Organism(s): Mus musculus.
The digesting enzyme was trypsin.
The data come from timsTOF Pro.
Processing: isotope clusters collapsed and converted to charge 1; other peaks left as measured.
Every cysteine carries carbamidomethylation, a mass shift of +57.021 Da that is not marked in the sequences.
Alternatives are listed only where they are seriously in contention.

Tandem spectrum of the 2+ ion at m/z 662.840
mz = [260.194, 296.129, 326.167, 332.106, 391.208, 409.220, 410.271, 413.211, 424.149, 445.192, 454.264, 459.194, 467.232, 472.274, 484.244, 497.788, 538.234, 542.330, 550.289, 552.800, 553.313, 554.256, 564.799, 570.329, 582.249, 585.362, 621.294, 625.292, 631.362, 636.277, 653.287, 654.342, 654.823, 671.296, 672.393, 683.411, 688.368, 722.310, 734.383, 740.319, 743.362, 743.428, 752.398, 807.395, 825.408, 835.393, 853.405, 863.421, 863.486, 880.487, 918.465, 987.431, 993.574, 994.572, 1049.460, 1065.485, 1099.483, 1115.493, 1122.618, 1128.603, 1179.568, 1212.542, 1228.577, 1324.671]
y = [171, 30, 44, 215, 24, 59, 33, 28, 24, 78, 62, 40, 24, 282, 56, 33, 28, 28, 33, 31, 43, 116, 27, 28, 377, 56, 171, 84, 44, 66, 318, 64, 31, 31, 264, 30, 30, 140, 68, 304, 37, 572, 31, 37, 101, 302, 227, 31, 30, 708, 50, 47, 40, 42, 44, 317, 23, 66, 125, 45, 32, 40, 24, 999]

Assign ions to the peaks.
y2 +LK (260.194), y4 +PD (472.274), y5 +L (585.362), y6 +S (672.393), y7 +A (743.428), y8 +H (880.487), y9 +I (993.574), y10 +E (1122.618), b3 +SDE (332.106), b4 +I (445.192), b5 +H (582.249), b6 +A (653.287), b7 +S (740.319), b8 +L (853.405), b10 +PD (1065.485), y4-H2O (454.264), y10-H2O²⁺ (552.800), b7-H2O (722.310), b8-H2O (835.393), a5 (554.256), a6 (625.292), a8 (825.408), p (1324.671), internal IHAS (409.220), y9 iso1 (994.572)

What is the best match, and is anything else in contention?
SDEIHASLPDLK
Estimated confidence: near certain, 99%

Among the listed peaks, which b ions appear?
b3, b4, b5, b6, b7, b8 and b10.

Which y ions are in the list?
y2, y4, y5, y6, y7, y8, y9 and y10.

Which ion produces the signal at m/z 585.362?
m/z 585.362 is labelled y5, which refers to the last 5 residues (LPDLK), charge 1+.